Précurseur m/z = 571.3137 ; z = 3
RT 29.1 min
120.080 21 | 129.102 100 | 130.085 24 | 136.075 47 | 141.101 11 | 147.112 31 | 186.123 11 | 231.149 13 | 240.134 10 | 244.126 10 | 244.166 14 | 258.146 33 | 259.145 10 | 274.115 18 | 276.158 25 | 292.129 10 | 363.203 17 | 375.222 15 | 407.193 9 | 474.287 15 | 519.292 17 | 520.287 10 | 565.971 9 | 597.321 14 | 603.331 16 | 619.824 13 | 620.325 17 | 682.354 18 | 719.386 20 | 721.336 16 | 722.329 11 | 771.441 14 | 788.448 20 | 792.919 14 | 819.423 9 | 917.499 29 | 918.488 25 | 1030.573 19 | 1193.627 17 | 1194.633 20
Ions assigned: y1 at 147.11; y2 at 276.16; y3 at 375.22; y4 at 474.29; y5 at 603.33; y6 at 788.45; y7 at 917.50; y8 at 1030.57; y9 at 1193.63; y9^2+ at 597.32; b3 at 363.20; b5 at 519.29; b6 at 682.35; b10^2+ at 619.82; y1-H2O at 129.10; y1-NH3 at 130.09; y2-H2O at 258.15; b2-NH3 at 259.15; internal FSG-H2O at 274.12; internal FSG at 292.13; internal SGVY at 407.19; imm F at 120.08; imm Y at 136.08; b10^2+ M+1 at 620.33; y9 M+1 at 1194.63
ID: KFSGVYLEK(cam)EVVEK
Certainty: 0.90
Modifications: carbamidomethylation on K9; Theoretical neutral mass: 1710.9192 Da; Explained intensity: 75%; Species: Mus musculus; Residues the ladder does not order: K1-S3, G4-V5

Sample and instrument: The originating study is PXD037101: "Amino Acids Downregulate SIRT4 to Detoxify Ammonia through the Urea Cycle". Taxonomy: Mus musculus. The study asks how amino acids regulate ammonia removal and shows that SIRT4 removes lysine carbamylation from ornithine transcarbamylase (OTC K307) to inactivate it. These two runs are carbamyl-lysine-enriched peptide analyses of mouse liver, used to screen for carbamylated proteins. The sample: material: liver; extract: carbamyl-lysine peptide immunoenrichment. Digested with trypsin. Measured on Orbitrap Fusion Lumos (HCD).